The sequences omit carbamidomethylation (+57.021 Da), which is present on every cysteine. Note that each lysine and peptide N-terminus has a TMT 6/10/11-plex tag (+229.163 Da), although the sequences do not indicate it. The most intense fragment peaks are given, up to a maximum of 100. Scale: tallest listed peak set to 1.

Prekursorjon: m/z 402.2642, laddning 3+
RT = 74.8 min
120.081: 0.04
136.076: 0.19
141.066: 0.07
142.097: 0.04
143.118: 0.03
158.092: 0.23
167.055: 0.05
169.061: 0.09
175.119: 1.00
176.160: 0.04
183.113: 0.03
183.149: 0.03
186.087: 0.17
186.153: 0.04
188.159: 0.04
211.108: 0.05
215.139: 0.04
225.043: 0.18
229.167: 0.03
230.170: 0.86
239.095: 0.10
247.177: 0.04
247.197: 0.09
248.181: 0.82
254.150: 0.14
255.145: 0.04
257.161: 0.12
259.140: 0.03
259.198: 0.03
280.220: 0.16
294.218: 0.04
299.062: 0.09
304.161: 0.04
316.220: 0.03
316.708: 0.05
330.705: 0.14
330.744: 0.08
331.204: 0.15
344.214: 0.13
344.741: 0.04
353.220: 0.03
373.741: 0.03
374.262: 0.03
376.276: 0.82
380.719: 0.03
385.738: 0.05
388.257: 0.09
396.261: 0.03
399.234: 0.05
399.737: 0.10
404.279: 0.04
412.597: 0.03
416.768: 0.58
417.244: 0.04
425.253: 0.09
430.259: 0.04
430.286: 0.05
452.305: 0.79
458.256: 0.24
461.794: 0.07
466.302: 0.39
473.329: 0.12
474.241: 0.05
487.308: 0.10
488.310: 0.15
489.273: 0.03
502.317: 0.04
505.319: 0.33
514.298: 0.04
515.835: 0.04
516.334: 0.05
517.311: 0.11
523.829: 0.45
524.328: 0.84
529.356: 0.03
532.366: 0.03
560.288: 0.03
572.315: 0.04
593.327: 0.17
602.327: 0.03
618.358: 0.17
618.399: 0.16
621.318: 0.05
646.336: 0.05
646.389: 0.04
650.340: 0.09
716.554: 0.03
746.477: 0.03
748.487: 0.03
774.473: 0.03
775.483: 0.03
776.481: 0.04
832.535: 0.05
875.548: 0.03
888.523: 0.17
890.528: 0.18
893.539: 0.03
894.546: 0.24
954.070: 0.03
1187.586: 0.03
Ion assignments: 175.119 is y1 +R, 517.311 is y5, 618.358 is y6 +T, 294.218 is b1++ +K, 344.741 is b2++ +T, 388.257 is b3++ +S, 832.535 is b4 +G, 416.768 is b4++, 466.302 is b5++ +V, 515.835 is b6++ +V, 158.092 is y1-NH3, 257.161 is y2-NH3, 396.261 is precursor-H2O+++, 230.170 is tag ion, 516.334 is b6++ isotope
Top candidate: KTSGVVR
Chance of being right: 99%
Modified residues: only the fixed ones
Theoretical neutral mass: 1203.7705 Da
Source protein: Laminin subunit alpha-3 (LAMA3, Q16787)
Position in protein: 2743-2749
Protein's organism: Homo sapiens
Neutral mass: 1203.771 Da
Stretches of unproven order: none

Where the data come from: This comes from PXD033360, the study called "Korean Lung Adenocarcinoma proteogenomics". The sample under study is from Homo sapiens. Sample details: material: lung tissue; clinical group: never-smoker lung adenocarcinoma without EGFR or ALK alteration; extract: tryptic peptides, high-pH reversed-phase fraction, global proteome; fraction: 16. The sample was digested using trypsin. Tandem mass spectra were obtained on Q Exactive by means of HCD fragmentation.